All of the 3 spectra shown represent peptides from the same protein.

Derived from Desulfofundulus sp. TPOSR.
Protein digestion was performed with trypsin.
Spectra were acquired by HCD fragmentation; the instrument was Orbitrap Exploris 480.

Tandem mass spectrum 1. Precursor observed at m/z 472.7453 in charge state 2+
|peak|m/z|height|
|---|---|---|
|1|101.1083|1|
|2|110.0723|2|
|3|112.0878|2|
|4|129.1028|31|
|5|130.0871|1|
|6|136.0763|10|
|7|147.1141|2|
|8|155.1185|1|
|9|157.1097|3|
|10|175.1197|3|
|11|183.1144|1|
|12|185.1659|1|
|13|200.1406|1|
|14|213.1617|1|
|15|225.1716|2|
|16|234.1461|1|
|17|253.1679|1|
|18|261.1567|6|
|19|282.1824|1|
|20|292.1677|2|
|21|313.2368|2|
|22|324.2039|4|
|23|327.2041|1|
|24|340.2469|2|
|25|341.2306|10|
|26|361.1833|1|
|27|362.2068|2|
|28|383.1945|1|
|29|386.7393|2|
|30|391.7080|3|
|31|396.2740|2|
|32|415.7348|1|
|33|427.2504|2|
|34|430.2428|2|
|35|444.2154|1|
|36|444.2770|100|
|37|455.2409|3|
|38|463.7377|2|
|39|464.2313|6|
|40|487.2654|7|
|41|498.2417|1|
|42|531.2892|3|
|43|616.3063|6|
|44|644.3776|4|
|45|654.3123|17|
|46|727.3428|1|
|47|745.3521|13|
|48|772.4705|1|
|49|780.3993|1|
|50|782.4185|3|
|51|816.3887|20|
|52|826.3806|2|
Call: KAEEGPASR
How sure: confident
Peak labels:
y_1 +R: 175.1197
y_4 +PAS: 430.2428
y_5 +G: 487.2654
y_6 +E: 616.3063
y_7 +E: 745.3521
y_8 +A: 816.3887
b_2 +KA: 200.1406
y_1-H2O: 157.1097
y_7-H2O: 727.3428
b_2-NH3: 183.1144
a_1: 101.1083
precursor-H2O^2+: 463.7377
precursor-NH3^2+: 464.2313
R-NH3 immonium: 112.0878

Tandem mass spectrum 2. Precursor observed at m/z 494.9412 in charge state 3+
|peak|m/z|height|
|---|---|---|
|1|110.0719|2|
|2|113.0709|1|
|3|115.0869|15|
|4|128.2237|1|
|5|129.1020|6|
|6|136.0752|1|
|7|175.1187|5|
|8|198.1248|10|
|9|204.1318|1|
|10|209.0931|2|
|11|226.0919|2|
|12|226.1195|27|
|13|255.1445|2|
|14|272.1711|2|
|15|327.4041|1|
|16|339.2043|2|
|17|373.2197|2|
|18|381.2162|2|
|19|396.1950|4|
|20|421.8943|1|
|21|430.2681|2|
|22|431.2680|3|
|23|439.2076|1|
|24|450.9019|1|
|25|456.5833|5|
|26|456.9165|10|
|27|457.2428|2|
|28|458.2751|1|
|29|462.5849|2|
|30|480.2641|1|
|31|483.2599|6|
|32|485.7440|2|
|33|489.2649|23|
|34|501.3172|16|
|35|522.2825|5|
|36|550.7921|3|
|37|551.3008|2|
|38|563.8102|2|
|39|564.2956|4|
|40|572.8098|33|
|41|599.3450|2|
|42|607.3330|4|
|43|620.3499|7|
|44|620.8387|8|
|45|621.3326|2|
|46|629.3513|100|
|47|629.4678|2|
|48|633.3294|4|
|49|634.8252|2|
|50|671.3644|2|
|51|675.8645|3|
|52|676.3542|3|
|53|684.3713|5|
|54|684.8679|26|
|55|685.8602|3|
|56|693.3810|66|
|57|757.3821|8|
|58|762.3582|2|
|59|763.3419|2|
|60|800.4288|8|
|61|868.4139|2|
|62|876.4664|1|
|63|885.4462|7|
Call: PQLTSRPSDKTPR
How sure: confident
Peak labels:
y_1 +R: 175.1187
y_2 +P: 272.1711
y_3 +T: 373.2197
y_4 +K: 501.3172
y_7 +PSD: 800.4288
y_9^2+ +SR: 522.2825
y_10^2+ +T: 572.8098
y_11^2+ +L: 629.3513
y_12^2+ +Q: 693.3810
b_2 +PQ: 226.1195
b_3 +L: 339.2043
y_2-NH3: 255.1445
y_10-H2O^2+: 563.8102
y_10-NH3^2+: 564.2956
y_11-H2O^2+: 620.3499
y_11-NH3^2+: 620.8387
y_12-H2O^2+: 684.3713
y_12-NH3^2+: 684.8679
b_2-NH3: 209.0931
a_2: 198.1248
precursor-NH3^3+: 489.2649
int LTSR: 458.2751

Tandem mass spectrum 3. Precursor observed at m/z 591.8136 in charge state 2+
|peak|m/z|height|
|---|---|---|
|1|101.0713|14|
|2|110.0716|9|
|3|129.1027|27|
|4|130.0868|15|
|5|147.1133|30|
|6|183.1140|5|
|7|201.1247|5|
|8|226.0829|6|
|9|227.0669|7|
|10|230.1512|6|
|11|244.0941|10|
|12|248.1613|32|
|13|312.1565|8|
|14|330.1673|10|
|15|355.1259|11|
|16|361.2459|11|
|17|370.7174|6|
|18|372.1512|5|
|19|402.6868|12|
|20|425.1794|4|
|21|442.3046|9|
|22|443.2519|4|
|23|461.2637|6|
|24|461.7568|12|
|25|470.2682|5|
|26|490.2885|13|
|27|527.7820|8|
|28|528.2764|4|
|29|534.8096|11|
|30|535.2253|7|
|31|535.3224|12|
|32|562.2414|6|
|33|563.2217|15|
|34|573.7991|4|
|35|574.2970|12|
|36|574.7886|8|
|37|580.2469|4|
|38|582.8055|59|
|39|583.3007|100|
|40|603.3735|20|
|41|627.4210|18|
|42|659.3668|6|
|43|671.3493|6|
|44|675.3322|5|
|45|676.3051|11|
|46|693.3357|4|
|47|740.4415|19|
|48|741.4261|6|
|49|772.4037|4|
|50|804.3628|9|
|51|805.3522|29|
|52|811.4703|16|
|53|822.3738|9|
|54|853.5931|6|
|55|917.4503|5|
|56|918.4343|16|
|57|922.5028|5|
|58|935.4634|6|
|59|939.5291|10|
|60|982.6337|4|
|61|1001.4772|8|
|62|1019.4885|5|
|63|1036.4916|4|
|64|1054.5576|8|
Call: QDQAHLEITK
How sure: confident
Peak labels:
y_1 +K: 147.1133
y_2 +T: 248.1613
y_3 +I: 361.2459
y_4 +E: 490.2885
y_5 +L: 603.3735
y_6^2+ +H: 370.7174
y_7 +A: 811.4703
y_8 +Q: 939.5291
y_8^2+: 470.2682
y_9 +D: 1054.5576
y_9^2+: 527.7820
b_2 +QD: 244.0941
b_3 +Q: 372.1512
b_5 +AH: 580.2469
b_6 +L: 693.3357
b_7 +E: 822.3738
b_8 +I: 935.4634
y_1-H2O: 129.1027
y_1-NH3: 130.0868
y_2-H2O: 230.1512
y_8-NH3: 922.5028
y_8-H2O^2+: 461.2637
y_8-NH3^2+: 461.7568
b_2-H2O: 226.0829
b_2-NH3: 227.0669
b_3-NH3: 355.1259
b_4-H2O: 425.1794
b_5-H2O: 562.2414
b_5-NH3: 563.2217
b_6-NH3: 676.3051
b_7-H2O: 804.3628
b_7-NH3: 805.3522
b_7-H2O^2+: 402.6868
b_8-H2O: 917.4503
b_8-NH3: 918.4343
b_9-NH3: 1019.4885
a_1: 101.0713
precursor-H2O^2+: 582.8055
precursor-NH3^2+: 583.3007
H immonium: 110.0716

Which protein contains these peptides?
Carbon monoxide dehydrogenase (SAMN02745219_00981, A0A1M6DNC7, Desulfofundulus thermosubterraneus).

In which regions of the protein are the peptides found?
PQLTSRPSDKTPR (7-19), KAEEGPASR (80-88), QDQAHLEITK (476-485).

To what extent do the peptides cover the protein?
Sequence coverage: 32/673 residues, 5%.